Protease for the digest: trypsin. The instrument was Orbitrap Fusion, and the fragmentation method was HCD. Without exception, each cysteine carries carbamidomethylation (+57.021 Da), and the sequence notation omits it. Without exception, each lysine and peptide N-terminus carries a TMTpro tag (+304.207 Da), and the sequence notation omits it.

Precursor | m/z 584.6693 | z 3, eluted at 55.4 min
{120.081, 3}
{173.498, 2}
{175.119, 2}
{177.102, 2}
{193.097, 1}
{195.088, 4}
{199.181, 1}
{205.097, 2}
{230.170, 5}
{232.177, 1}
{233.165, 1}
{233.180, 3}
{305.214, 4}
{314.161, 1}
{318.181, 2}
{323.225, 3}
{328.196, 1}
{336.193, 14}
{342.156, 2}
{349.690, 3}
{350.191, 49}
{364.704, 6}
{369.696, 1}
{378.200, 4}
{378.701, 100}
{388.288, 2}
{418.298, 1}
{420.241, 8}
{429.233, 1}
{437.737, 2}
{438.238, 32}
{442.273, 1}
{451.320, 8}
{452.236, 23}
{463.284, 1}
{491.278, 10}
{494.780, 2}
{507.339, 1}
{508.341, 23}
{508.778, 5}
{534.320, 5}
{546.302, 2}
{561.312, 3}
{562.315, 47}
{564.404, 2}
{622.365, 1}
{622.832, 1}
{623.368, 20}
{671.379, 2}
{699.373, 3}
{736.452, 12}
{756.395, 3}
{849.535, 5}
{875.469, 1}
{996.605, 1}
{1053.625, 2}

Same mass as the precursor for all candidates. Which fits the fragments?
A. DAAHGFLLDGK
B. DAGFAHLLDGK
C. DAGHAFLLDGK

A, which is DAAHGFLLDGK. Matches (b and y ions) = 17 for A, 10 for B and 14 for C.

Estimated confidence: 99%
Assigned peaks:
m/z 120.081: imm F
m/z 177.102: int GF-CO
m/z 195.088: int HG
m/z 205.097: int GF
m/z 305.214: cleaved tag
m/z 318.181: int GFL
m/z 342.156: int HGF
m/z 350.191: b4++
m/z 369.696: b5-H2O++
m/z 378.701: b5++
m/z 420.241: b1
m/z 451.320: y1
m/z 452.236: b6++
m/z 463.284: a2
m/z 491.278: b2
m/z 508.341: y2
m/z 508.778: b7++
m/z 534.320: a3
m/z 562.315: b3
m/z 622.365: y9-H2O++
m/z 622.832: b9++
m/z 623.368: y3
m/z 671.379: a4
m/z 699.373: b4
m/z 736.452: y4
m/z 756.395: b5
m/z 849.535: y5
m/z 996.605: y6
m/z 1053.625: y7